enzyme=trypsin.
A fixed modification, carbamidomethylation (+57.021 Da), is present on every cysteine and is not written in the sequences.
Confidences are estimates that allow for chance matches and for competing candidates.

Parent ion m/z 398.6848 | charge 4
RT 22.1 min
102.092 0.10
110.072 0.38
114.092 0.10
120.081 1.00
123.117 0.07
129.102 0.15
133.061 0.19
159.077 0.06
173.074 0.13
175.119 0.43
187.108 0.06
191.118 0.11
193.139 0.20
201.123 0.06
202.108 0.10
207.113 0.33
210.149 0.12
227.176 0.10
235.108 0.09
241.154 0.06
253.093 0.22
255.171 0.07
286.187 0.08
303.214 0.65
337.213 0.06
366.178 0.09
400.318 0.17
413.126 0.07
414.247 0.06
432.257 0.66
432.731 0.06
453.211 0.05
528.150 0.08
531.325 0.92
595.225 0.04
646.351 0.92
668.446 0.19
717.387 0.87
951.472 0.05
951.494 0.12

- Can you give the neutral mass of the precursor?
  Multiplying (m/z − 1.00728) by 4 gives a neutral mass of 1590.710 Da.

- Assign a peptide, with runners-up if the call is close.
  DCDHLSFADVEKR, probability 99%

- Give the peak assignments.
  y1 175.119
y2 303.214
y3 432.257
y4 531.325
y5 646.351
y6 717.387
y7^2 432.731
y8 951.494
b4 528.150
y2-NH3 286.187
y3-H2O 414.247
internal-LS 201.123
internal-SF-CO 207.113
internal-SF 235.108
internal-DH 253.093
internal-DHL 366.178
internal-CDH 413.126
internal-DHLS 453.211
H immonium 110.072
F immonium 120.081

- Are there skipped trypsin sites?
  1 (after K12).